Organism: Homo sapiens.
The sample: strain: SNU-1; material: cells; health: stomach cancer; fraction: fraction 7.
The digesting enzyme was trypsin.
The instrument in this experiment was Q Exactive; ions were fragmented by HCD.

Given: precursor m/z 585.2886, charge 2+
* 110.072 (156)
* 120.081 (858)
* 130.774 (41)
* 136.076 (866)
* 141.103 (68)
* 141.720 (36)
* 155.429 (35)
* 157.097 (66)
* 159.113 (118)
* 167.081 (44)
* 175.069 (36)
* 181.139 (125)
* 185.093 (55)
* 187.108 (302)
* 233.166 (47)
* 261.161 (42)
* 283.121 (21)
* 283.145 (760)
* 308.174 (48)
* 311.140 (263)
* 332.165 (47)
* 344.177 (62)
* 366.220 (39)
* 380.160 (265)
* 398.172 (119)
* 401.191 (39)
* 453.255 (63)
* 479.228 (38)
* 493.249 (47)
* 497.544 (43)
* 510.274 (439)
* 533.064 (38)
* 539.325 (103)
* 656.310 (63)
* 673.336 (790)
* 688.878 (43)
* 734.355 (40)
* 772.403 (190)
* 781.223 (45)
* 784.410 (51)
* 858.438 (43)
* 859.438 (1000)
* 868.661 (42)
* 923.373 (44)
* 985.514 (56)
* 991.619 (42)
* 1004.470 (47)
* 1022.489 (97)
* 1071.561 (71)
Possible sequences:
- FYSVYGSGQR[Label:13C(6)] | 0.99
Calculated monoisotopic mass: 1168.5609 Da; Share of listed intensity explained: 79%; Cleavages seen: 7 of 9; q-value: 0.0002; Protein match: Small ribosomal subunit protein mS23 (MRPS23, Q9Y3D9); Location: 74-83; Protein's organism: Homo sapiens; Order not fixed by the main ion series: F1-Y2, G8-Q9
Peak labels:
* 110.072 (156) [unassigned]
* 120.081 (858) [imm(F)]
* 130.774 (41) [unassigned]
* 136.076 (866) [imm(Y)]
* 141.103 (68) [unassigned]
* 141.720 (36) [unassigned]
* 155.429 (35) [unassigned]
* 157.097 (66) [unassigned]
* 159.113 (118) [SV-CO internal]
* 167.081 (44) [unassigned]
* 175.069 (36) [unassigned]
* 181.139 (125) [y1]
* 185.093 (55) [unassigned]
* 187.108 (302) [SV internal]
* 233.166 (47) [unassigned]
* 261.161 (42) [unassigned]
* 283.121 (21) [unassigned]
* 283.145 (760) [a2]
* 308.174 (48) [unassigned]
* 311.140 (263) [b2]
* 332.165 (47) [unassigned]
* 344.177 (62) [unassigned]
* 366.220 (39) [y3]
* 380.160 (265) [b3-H2O]
* 398.172 (119) [b3]
* 401.191 (39) [unassigned]
* 453.255 (63) [y4]
* 479.228 (38) [b4-H2O]
* 493.249 (47) [y5-NH3]
* 497.544 (43) [unassigned]
* 510.274 (439) [y5]
* 533.064 (38) [unassigned]
* 539.325 (103) [unassigned]
* 656.310 (63) [y6-NH3]
* 673.336 (790) [y6]
* 688.878 (43) [unassigned]
* 734.355 (40) [unassigned]
* 772.403 (190) [y7]
* 781.223 (45) [unassigned]
* 784.410 (51) [unassigned]
* 858.438 (43) [unassigned]
* 859.438 (1000) [y8]
* 868.661 (42) [unassigned]
* 923.373 (44) [unassigned]
* 985.514 (56) [unassigned]
* 991.619 (42) [unassigned]
* 1004.470 (47) [unassigned]
* 1022.489 (97) [unassigned]
* 1071.561 (71) [unassigned]